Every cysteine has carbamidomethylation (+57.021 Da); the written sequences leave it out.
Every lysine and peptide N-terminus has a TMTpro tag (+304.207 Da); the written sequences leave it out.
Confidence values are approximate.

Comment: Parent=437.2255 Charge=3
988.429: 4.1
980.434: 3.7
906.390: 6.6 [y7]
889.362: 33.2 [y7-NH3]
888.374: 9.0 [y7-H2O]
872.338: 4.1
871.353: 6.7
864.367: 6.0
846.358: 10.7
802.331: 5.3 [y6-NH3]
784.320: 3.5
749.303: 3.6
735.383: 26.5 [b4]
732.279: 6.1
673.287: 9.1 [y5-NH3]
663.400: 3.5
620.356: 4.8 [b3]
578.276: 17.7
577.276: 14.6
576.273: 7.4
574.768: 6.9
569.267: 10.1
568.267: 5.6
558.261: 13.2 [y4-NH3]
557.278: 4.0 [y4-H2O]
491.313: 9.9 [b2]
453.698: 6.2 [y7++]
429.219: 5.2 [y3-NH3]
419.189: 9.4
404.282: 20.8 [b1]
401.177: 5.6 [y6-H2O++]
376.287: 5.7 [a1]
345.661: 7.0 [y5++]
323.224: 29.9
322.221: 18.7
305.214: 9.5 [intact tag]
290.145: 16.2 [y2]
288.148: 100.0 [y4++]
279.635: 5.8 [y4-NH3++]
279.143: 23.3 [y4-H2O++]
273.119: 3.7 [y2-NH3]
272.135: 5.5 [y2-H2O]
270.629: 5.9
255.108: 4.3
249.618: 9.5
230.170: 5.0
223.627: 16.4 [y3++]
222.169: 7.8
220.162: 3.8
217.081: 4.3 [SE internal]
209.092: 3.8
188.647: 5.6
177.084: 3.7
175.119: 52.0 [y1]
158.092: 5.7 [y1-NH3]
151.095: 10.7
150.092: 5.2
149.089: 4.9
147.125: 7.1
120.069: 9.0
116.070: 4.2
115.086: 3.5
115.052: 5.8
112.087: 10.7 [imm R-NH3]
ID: VSEDERDR - 0.99
Modifications: only the fixed ones
Chemical formula: C46[13C]7H89N15[15N]2O21
Calculated mass: 1308.6594 Da
Error: -3.6 ppm
Bond coverage: 7 of 7
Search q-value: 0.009
Source protein: Isoform 6 of Tropomyosin alpha-1 chain (TPM1, P09493-6)
Protein positions: 52-59
Measured neutral mass: 1308.655 Da

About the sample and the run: Taxonomy: Homo sapiens. The proteins had been digested by trypsin. The peptide ions were fragmented by HCD; the mass spectrometer was Orbitrap Exploris 480.